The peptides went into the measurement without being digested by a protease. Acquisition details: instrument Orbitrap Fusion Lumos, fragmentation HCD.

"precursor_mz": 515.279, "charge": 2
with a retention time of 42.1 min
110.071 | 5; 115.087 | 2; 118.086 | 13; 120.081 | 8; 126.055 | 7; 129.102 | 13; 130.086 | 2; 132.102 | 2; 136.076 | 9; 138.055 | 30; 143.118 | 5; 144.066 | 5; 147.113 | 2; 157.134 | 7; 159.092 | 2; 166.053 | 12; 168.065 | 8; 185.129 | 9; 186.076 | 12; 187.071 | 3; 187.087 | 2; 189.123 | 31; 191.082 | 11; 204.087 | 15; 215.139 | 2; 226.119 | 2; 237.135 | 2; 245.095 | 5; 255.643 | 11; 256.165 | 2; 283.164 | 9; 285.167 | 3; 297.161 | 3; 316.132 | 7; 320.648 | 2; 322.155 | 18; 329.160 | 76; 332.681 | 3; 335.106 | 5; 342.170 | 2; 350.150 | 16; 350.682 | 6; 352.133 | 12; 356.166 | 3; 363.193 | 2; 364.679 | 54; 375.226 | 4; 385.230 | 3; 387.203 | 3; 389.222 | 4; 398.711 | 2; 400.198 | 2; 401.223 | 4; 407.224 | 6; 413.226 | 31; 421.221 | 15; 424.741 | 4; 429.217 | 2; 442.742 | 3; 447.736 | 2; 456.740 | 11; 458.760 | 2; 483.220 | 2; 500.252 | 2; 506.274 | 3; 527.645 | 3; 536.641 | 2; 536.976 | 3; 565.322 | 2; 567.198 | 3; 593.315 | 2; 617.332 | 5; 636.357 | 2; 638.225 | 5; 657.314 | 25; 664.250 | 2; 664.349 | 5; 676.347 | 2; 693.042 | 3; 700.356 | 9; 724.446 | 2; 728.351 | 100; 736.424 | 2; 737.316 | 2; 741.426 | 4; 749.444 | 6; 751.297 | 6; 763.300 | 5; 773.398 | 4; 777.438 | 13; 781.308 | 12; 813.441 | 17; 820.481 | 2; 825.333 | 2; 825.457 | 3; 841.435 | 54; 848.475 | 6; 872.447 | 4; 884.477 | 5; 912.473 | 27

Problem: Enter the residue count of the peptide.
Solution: Peptide length = 9 residues.

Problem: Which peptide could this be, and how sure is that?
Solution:
1) RQQPM(+15.99)ALAV | almost certain

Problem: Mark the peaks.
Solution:
118.086 → y1
157.134 → int. AL-CO
185.129 → int. AL
189.123 → y2
226.119 → int. QP
245.095 → int. PM(+15.99)
255.643 → b4++
256.165 → int. ALA
285.167 → b2
316.132 → int. PM(+15.99)A
320.648 → b5-NH3++
329.160 → b5++
356.166 → b6-NH3++
364.679 → b6++
385.230 → a3
413.226 → b3
421.221 → b7++
429.217 → int. PM(+15.99)AL
447.736 → b8-H2O++
456.740 → b8++
500.252 → int. PM(+15.99)ALA
506.274 → parent-H2O++
593.315 → b5-CH4SO
617.332 → y6
657.314 → b5
664.349 → b6-CH4SO
700.356 → a6
728.351 → b6
777.438 → b7-CH4SO
813.441 → a7
841.435 → b7
848.475 → b8-CH4SO
884.477 → a8
912.473 → b8